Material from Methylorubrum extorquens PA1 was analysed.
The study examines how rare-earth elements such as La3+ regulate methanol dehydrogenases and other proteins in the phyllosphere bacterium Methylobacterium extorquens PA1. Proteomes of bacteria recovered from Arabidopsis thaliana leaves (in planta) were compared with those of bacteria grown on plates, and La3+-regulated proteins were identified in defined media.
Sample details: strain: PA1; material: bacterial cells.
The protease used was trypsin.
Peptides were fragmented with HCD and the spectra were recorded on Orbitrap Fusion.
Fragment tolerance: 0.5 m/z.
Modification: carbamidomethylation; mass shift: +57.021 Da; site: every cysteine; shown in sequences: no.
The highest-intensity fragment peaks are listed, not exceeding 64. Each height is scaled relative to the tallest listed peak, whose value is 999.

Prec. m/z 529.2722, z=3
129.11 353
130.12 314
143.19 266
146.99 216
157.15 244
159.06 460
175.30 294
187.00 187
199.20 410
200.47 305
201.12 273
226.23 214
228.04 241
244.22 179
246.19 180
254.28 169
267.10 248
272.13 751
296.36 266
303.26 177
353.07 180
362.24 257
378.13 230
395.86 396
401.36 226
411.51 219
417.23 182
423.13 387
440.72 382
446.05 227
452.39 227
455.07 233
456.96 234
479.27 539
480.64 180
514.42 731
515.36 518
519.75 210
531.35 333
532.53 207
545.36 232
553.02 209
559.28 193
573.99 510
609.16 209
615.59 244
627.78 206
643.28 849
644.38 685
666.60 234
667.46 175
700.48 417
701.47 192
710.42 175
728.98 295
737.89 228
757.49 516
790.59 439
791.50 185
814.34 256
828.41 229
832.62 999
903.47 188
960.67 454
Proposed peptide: MRELINEGELEPR
P(correct): 0.99
Next best: none close
PTMs: none
Molecular formula: C66H112N20O23S
Precursor error: +1.1 ppm
Explained intensity: 23%
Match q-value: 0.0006
Observed mass: 1584.795 Da
Order not fixed by the main ion series: M1-E3, L4-N6
Ion assignments:
- y1-H2O, 157.15
- y1, 175.30
- y2-H2O, 254.28
- y2, 272.13
- y3, 401.36
- b3, 417.23
- y4, 514.42
- y5, 643.28
- y6, 700.48
- y6 iso1, 701.47
- b6, 757.49